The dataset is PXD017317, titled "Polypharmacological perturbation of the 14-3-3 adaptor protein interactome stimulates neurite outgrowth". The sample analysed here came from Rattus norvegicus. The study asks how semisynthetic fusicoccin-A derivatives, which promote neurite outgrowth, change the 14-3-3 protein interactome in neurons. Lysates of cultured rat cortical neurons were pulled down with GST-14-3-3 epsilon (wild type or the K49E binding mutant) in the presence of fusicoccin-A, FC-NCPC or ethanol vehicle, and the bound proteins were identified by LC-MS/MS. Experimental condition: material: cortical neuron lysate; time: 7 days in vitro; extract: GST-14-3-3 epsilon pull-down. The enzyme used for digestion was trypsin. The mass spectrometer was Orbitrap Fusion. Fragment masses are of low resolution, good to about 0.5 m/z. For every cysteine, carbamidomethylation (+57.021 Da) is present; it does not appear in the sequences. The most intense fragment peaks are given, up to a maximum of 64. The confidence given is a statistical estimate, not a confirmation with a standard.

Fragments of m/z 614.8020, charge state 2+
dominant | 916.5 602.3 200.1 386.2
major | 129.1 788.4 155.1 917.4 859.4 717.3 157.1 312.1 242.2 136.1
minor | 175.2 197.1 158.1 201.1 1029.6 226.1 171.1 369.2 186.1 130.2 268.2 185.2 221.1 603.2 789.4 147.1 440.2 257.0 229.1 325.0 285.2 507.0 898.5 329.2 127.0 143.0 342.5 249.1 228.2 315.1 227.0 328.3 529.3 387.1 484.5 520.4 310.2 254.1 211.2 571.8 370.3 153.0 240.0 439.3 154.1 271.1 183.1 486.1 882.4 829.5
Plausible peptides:
1) GAALGAADSEGPGR | firm, 99%
Modified residues: none
Theoretical neutral mass: 1227.5844 Da
Share of listed intensity explained: 59%
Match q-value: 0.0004
Protein's organism: Rattus norvegicus
Stretches of unproven order: G1-A2, S9-E10, P12-G13
Ion assignments: 129.1 b2, 157.1 y1-H2O, 175.2 y1, 200.1 b3, 285.2 a4, 312.1 y3-NH3, 329.2 y3, 369.2 y4-NH3, 386.2 y4, 387.1 y4 isotope, 602.3 y6, 603.2 y6 isotope, 717.3 y7, 788.4 y8, 789.4 y8 isotope, 859.4 y9, 882.4 b11-H2O, 898.5 y10-H2O, 916.5 y10, 917.4 y10 isotope, 1029.6 y11